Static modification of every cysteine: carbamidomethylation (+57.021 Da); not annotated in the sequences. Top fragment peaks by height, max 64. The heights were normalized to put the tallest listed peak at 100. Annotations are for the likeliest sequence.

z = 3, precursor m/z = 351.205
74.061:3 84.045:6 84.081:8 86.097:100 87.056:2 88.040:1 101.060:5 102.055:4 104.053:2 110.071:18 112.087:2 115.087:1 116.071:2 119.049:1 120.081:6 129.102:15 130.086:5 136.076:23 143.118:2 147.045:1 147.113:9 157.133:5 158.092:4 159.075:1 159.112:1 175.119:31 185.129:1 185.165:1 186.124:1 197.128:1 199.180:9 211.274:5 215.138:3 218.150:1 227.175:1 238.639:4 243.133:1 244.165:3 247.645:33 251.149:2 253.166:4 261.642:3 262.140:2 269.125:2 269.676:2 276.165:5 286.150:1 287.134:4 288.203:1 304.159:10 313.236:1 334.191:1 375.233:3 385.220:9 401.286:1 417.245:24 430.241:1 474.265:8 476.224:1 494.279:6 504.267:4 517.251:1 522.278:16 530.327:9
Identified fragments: immonium E-H2O at 84.045, immonium L/I at 86.097, immonium D at 88.040, immonium E at 102.055, immonium H at 110.071, immonium R-NH3 at 112.087, y1-NH3 at 158.092, y1 at 175.119, internal LI-CO at 199.180, internal IE-CO at 215.138, internal LI at 227.175, internal IE at 243.133, internal HL at 251.149, b2-NH3 at 253.166, b4 2+ at 261.642, y2-H2O at 286.150, y2-NH3 at 287.134, y2 at 304.159, b3 at 385.220, y3 at 417.245, b7-H2O 2+ at 430.241, a4 at 494.279, b4-H2O at 504.267, b4 at 522.278, y4 at 530.327
Ranked matches:
1. LRDHLIER [very high, 99%]
Matched intensity: 62%
Precursor neutral mass: 1050.593 Da
Order not shown by the fragments: L1-D3

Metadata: The sample: organism: human gut metagenome; material: feces. The digesting enzyme was trypsin. Mass spectrometer: Q Exactive HF.